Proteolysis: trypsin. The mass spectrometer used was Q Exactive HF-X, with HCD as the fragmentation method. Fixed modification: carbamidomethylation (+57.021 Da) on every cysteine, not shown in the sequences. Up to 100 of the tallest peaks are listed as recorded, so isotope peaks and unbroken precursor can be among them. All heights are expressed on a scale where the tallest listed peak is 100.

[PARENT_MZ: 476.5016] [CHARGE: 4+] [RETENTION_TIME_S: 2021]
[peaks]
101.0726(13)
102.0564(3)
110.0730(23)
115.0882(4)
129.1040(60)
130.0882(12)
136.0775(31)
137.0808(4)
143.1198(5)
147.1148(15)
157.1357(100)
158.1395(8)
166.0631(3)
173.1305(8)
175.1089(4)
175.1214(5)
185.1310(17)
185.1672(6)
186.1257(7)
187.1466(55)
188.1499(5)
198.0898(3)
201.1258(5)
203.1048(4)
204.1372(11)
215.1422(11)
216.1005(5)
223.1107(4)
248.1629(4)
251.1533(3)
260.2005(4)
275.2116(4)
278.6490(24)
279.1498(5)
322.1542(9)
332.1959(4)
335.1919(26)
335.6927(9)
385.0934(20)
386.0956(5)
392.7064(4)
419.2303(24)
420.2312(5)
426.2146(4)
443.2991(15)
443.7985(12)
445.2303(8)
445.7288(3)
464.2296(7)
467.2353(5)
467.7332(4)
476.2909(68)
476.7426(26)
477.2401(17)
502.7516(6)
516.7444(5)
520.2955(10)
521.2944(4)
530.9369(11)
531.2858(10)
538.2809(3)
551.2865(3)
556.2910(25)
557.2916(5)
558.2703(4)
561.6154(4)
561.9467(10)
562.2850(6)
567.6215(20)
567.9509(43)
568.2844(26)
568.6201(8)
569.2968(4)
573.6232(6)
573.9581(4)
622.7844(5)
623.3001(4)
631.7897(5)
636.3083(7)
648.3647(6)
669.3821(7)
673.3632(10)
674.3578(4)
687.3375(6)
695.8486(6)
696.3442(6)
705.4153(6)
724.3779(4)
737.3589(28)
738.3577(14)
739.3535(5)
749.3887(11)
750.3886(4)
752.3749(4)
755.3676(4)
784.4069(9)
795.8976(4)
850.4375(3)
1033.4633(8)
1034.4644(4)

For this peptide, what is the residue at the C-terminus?
Lysine, i.e. K.

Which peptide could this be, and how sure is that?
AIQSLKEEGYDIHSQGK, firm

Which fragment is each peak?
  157.1357 a2
  129.1040 y1-18
  136.0775 imm(Y)
  335.1919 y6^2
  556.2910 y5
  419.2303 y4
  278.6490 y5^2
  110.0730 imm(H)
  185.1310 b2
  147.1148 y1
  101.0726 imm(Q)
  130.0882 y1-17
  204.1372 y2
  530.9369 y14^3
  784.4069 y7
  335.6927 y6^2 iso1
  158.1395 a2 iso1
  173.1305 int. SL-28
  669.3821 y6
  464.2296 y12^3
  186.1257 y2-18
  695.8486 y12^2
  696.3442 y12^2 iso1
  502.7516 y9^2
  573.6232 y15^3
  279.1498 y5^2 iso1
  216.1005 int. QS
  622.7844 y11-18^2
  557.2916 y5 iso1
  420.2312 y4 iso1
  631.7897 y11^2
  201.1258 int. SL
  558.2703 y10-18^2
  332.1959 y3
  795.8976 y14^2
  392.7064 y7^2
  674.3578 b12^2
  573.9581 y15^3 iso1
  137.0808 imm(Y) iso1
  850.4375 b15^2
  198.0898 int. QS-18
  551.2865 b10-18^2
  251.1533 int. IH
  538.2809 y5-18
  102.0564 imm(E)

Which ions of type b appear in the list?
b2, b12 and b15.

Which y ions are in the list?
y1, y2, y3, y4, y5, y6, y7, y9, y11, y12, y14 and y15.